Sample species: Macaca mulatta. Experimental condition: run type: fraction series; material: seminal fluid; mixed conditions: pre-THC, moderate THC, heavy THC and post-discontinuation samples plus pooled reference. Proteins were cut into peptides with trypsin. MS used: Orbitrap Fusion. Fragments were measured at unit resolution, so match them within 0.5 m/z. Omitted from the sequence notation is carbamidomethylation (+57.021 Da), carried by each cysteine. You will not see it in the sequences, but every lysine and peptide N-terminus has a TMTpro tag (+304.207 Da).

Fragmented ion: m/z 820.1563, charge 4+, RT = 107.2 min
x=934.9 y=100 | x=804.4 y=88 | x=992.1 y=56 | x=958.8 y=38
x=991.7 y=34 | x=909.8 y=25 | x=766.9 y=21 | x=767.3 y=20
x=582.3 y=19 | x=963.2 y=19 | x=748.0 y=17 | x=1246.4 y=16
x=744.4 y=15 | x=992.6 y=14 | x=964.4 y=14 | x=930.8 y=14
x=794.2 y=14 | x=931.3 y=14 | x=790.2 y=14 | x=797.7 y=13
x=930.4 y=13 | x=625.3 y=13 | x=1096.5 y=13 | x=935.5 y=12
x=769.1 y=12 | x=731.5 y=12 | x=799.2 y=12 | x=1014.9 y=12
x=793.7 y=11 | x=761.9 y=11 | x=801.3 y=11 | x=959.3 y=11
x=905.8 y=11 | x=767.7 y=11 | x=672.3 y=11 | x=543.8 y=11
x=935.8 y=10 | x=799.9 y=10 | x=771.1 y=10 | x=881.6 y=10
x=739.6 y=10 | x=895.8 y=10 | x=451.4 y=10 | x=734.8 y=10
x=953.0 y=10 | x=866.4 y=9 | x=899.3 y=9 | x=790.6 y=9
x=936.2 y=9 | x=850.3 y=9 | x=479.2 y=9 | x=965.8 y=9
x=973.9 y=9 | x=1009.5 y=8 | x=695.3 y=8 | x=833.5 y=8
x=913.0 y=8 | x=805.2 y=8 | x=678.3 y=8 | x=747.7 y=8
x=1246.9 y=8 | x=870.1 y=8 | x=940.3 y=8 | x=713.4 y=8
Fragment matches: y1 +K (451.4), y2 +M (582.3), y3 +L (695.3), y14(2+) (1014.9), y15(2+) +Y (1096.5), y18(2+) +GIE (1246.4), b3 +MVH (672.3), b7(2+) (543.8), b13(2+) (905.8), b6-NH3 (940.3)
Candidate sequences: {"MVHN(+0.98)GIEYGDM(+15.99)QLICEAYHLMK": "70%", "none of these": "30%"}